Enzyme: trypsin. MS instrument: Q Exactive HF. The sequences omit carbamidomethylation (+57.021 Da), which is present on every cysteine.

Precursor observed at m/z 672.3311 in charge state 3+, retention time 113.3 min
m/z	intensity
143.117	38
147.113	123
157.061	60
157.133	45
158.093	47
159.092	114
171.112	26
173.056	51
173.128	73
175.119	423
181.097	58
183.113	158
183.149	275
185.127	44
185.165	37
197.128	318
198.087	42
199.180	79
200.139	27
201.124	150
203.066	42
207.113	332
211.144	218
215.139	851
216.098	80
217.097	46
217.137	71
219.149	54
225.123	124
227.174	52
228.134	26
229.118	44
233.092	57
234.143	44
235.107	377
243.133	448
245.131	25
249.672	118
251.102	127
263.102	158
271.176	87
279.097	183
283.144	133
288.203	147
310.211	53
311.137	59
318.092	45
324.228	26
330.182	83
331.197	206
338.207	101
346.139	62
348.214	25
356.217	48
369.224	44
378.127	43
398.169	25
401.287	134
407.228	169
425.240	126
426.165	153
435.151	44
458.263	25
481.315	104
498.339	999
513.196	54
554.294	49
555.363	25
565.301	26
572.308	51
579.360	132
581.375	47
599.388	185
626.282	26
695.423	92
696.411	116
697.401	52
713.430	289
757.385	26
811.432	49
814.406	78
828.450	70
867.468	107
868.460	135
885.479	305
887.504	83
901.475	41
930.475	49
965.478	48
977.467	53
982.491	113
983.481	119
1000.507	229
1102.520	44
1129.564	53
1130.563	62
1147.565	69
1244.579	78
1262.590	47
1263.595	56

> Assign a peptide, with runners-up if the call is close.
#1 ELLSFYDFDGDNTPIIR, confident

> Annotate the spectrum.
y4+ (498.339); a2+ (215.139); b2+ (243.133); y1+ (175.119); internal SF (235.107); internal SF-CO (207.113); y8+ (885.479); y6+ (713.430); internal PI-CO (183.149); y9+ (1000.507); internal PI (211.144); y5+ (599.388); internal YD (279.097); internal DF (263.102); internal LS-H2O (183.113); internal FYD (426.165); internal LS (201.124); y2+ (288.203); y8-NH3+ (868.460); y3+ (401.287); internal FY-CO (283.144); internal YD-CO (251.102); b4-H2O+ (425.240); b2-H2O+ (225.123); y9-NH3+ (983.481); y4++ (249.672); y6-NH3+ (696.411); y9-H2O+ (982.491); y8-H2O+ (867.468); y4-NH3+ (481.315); b3-H2O+ (338.207); y6-H2O+ (695.423); y2-NH3+ (271.176); internal NT (216.098); internal LL-CO (199.180); y11-H2O+ (1244.579); internal LS-CO (173.128); y7+ (828.450); y10+ (1147.565); y10-H2O+ 13C (1130.563); internal FY (311.137); y11+ 13C (1263.595); internal SFYD (513.196); y10-H2O+ (1129.564); internal LL (227.174); b5-H2O+ (572.308); internal DG (173.056); y7-NH3+ (811.432); b3+ (356.217); y11+ (1262.590); y1-NH3+ (158.093); y5-H2O+ (581.375); internal SF-H2O (217.097); internal DFDG (435.151); internal DFD (378.127); internal NT-H2O (198.087); internal PII (324.228); internal SFY (398.169); y6-H2O++ (348.214)

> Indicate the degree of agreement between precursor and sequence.
Computed m/z 672.3301, giving +1.5 ppm error.

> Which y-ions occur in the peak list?
y1, y2, y3, y4, y5, y6, y7, y8, y9, y10 and y11.